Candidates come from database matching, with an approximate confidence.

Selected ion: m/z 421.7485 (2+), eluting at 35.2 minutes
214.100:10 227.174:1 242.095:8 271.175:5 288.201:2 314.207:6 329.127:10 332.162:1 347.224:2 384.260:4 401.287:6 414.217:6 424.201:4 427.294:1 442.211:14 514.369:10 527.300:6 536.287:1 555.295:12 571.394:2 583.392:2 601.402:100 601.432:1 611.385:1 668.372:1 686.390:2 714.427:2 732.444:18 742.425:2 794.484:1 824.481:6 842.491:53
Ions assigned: nothing assigned
What it could be: no peptide assigned

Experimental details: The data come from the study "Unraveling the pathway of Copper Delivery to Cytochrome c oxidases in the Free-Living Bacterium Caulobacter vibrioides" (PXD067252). The sample was taken from Caulobacter vibrioides NA1000. Conditions of this sample: strain: NA1000; material: whole cells. Cleaved with trypsin. The instrument used was timsTOF Pro.